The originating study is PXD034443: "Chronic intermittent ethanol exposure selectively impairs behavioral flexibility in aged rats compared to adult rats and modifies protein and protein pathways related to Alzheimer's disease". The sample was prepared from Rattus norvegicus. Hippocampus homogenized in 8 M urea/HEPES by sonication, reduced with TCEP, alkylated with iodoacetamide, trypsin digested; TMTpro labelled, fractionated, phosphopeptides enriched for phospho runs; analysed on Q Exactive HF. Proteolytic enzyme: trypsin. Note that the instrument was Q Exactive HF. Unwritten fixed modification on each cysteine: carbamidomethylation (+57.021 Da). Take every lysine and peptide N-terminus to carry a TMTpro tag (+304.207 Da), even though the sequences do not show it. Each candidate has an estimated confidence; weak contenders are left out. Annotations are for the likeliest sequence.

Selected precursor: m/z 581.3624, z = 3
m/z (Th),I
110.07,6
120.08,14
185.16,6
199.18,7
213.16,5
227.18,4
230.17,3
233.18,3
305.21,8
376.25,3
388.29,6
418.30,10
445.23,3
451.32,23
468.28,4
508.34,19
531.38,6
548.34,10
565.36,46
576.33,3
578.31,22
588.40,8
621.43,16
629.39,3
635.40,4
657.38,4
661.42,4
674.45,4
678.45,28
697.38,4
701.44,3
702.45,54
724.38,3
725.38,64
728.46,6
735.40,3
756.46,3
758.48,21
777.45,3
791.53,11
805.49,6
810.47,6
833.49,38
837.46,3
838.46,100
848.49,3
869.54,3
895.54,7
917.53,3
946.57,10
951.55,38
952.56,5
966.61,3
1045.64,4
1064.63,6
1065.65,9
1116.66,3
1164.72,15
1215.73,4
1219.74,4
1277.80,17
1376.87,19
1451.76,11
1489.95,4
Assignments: {"y1 +K": 451.32, "y2 +N": 565.36, "y3 +L": 678.45, "y4 +L": 791.53, "b1 +A": 376.25, "b3 +SD": 578.31, "b4 +F": 725.38, "b5 +L": 838.46, "b6 +L": 951.55, "b7 +L": 1064.63, "y2-NH3": 548.34, "y3-NH3": 661.42, "a4": 697.38, "a5": 810.47, "int LL-CO": 199.18, "int LL": 227.18, "imm F": 120.08, "tag ion": 305.21}
Possible identities:
- ASDFLLLLNK - secure, 99%
Modified residues: only the fixed ones
Molecular formula: C69[13C]14H138N14[15N]4O21
Theoretical neutral mass: 1741.0635 Da
Precursor error: +1.1 ppm
Matched intensity: 51%
Probable co-eluting peptide: LLGNMIVIVLGHHLGK (4+, m/z 581.36): y2 508.34, b2 531.38, b3 588.40, y3 621.43, b4 702.45, y4 758.48, b5 833.49, y5 895.54, b6 946.57, y6 952.56, b7 1045.64, y7 1065.65, y8 1164.72, y9 1277.80, y10 1376.87, y11 1489.95